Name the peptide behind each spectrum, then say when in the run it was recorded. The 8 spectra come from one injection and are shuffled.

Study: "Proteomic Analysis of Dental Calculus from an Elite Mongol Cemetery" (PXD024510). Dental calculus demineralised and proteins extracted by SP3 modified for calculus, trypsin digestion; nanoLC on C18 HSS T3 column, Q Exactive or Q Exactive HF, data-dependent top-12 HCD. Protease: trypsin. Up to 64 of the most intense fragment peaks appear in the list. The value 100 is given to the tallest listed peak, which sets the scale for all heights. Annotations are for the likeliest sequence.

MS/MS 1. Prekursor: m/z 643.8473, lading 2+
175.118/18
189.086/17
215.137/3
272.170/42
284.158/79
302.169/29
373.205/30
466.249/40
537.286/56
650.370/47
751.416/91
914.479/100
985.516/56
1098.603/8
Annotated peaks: 175.12 is y1, 272.17 is y2, 466.25 is y4, 537.29 is y5, 650.37 is y6, 751.42 is y7, 914.48 is y8, 985.52 is y9, 1098.60 is y10, 189.09 is b2, 302.17 is b3, 373.21 is b4, 284.16 is b3-H2O, 215.14 is internal-TL
Assignment: STLAYTLAGHPR
Match confidence: confident, 99%
Elution time: 29.3 minutes

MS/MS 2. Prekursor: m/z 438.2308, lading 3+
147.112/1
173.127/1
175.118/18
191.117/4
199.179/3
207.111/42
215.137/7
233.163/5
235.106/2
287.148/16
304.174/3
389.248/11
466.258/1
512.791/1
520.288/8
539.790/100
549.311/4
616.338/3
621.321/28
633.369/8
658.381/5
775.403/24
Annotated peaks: 175.12 is y1, 549.31 is y4, 775.40 is y6, 466.26 is y7^2+, 539.79 is y8^2+, 621.32 is y9^2+, 235.11 is b2, 207.11 is a2, 304.17 is internal-FR
Assignment: AYFRPEFLNR
Match confidence: confident, 99%
Elution time: 44.4 minutes

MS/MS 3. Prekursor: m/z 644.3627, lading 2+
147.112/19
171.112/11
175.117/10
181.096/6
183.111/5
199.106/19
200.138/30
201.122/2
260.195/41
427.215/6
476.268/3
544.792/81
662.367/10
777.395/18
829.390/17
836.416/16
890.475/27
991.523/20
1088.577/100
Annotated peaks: 147.11 is y1, 260.20 is y2, 476.27 is y4, 662.37 is y6, 777.40 is y7, 890.48 is y8, 991.52 is y9, 1088.58 is y10, 544.79 is y10^2+, 200.14 is b2, 183.11 is b2-NH3, 171.11 is internal-PT-CO, 181.10 is internal-PT-H2O, 199.11 is internal-PT, 201.12 is internal-VT, 427.22 is internal-PTID
Assignment: AKPTIDSVTDIK
Match confidence: confident, 99%
Elution time: 29.1 minutes

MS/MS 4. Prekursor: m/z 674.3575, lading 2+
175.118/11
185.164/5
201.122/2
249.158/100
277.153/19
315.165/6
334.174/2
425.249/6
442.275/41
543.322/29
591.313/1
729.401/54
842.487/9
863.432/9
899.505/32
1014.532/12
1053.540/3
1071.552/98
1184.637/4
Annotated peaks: 175.12 is y1, 442.28 is y4, 543.32 is y5, 729.40 is y6, 842.49 is y7, 899.51 is y8, 1014.53 is y9, 1071.55 is y10, 1184.64 is y11, 277.15 is b2, 334.17 is b3, 425.25 is y4-NH3, 1053.54 is y10-H2O, 249.16 is a2
Assignment: YLGDGLWTPGIR
Match confidence: confident, 99%
Elution time: 61.8 minutes

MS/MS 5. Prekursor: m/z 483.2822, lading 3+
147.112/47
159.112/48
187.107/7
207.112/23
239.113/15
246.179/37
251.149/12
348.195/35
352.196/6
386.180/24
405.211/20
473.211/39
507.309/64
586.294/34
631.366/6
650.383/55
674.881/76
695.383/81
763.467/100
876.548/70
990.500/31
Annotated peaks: 147.11 is y1, 246.18 is y2, 650.38 is y6, 763.47 is y7, 876.55 is y8, 507.31 is y9^2+, 631.37 is y11^2+, 674.88 is y12^2+, 187.11 is b2, 159.11 is a2, 239.11 is internal-TH, 251.15 is internal-HI, 352.20 is internal-THI, 386.18 is internal-FTH, 405.21 is internal-IGYA, 473.21 is internal-SFTH
Assignment: VSFTHIIGYALVK
Match confidence: confident, 99%
Elution time: 61.5 minutes

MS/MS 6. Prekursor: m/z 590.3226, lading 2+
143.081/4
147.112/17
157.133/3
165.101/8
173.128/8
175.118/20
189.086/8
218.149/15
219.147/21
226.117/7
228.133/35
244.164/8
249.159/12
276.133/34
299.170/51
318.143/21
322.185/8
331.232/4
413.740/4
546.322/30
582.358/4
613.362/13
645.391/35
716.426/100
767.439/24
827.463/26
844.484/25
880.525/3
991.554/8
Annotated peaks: 147.11 is y1, 218.15 is y2, 331.23 is y3, 546.32 is y5, 645.39 is y6, 716.43 is y7, 844.48 is y8, 991.55 is y9, 189.09 is b2, 827.46 is y8-NH3, 413.74 is y8-H2O^2+, 318.14 is b3-H2O, 276.13 is internal-FQ, 299.17 is internal-QAV
Assignment: STFQAVSQIAK
Match confidence: confident, 99%
Elution time: 36.1 minutes

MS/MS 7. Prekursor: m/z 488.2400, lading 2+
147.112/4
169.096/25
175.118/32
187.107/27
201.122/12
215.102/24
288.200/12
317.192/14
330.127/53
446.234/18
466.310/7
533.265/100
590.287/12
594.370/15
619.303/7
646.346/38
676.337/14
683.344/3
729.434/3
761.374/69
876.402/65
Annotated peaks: 175.12 is y1, 317.19 is y3, 446.23 is y4, 533.27 is y5, 646.35 is y6, 761.37 is y7, 876.40 is y8, 215.10 is b2, 330.13 is b3, 187.11 is a2, 201.12 is internal-LS
Assignment: VDDLSEAAR
Match confidence: confident, 99%
Elution time: 18.0 minutes

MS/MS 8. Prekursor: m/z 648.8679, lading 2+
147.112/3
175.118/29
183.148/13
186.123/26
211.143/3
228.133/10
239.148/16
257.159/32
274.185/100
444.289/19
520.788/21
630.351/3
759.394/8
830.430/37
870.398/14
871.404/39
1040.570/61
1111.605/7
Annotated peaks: 175.12 is y1, 444.29 is y4, 630.35 is y6, 759.39 is y7, 830.43 is y8, 1040.57 is y10, 520.79 is y10^2+, 1111.61 is y11, 186.12 is b2, 257.16 is b3, 239.15 is b3-H2O, 183.15 is internal-PI-CO, 211.14 is internal-PI
Assignment: GKAPIAEADGVIR
Match confidence: confident, 99%
Elution time: 28.5 minutes